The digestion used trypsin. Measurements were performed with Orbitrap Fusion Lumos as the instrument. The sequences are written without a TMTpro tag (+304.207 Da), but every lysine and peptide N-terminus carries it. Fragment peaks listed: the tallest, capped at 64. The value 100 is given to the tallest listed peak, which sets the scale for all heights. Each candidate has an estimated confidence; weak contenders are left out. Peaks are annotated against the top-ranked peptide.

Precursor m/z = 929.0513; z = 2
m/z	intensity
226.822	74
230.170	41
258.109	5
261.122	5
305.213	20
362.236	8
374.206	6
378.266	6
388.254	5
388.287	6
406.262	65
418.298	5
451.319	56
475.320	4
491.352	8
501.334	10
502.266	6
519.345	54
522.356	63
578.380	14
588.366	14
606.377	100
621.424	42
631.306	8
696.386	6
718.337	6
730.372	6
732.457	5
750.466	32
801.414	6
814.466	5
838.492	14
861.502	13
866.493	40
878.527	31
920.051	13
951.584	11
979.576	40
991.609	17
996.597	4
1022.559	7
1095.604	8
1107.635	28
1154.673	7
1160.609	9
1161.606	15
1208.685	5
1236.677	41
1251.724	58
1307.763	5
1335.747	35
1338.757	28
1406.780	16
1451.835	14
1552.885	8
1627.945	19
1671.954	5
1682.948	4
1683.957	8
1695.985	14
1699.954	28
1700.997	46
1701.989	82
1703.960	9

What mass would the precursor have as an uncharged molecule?
The neutral mass is 1856.088 Da, from (m/z − 1.00728) × 2.

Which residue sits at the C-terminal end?
K (lysine).

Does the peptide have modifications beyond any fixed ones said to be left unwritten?
No, none to report.

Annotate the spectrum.
y1 +K = 451.319 | y2 +A = 522.356 | y3 +V = 621.424 | y4 +E = 750.466 | y5 +Q = 878.527 | y6 +L = 991.609 | y7 +Y = 1154.673 | y8 +P = 1251.724 | y9 +S = 1338.757 | y10 +L = 1451.835 | b1 +T = 406.262 | b2 +L = 519.345 | b3 +S = 606.377 | b5 +PY = 866.493 | b6 +L = 979.576 | b7 +Q = 1107.635 | b8 +E = 1236.677 | b9 +V = 1335.747 | b10 +A = 1406.780 | y4-H2O = 732.457 | y5-NH3 = 861.502 | b2-H2O = 501.334 | b3-H2O = 588.366 | a1 = 378.266 | a2 = 491.352 | a3 = 578.380 | a5 = 838.492 | a6 = 951.584 | a8 = 1208.685 | prec-H2O^2+ = 920.051 | internal-QE = 258.109 | internal-PY = 261.122 | internal-PYL = 374.206 | internal-PYLQ = 502.266 | internal-PYLQE = 631.306 | internal-PYLQEV = 730.372 | whole tag = 305.213

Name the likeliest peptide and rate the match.
TLSPYLQEVAK
Reliability: 99%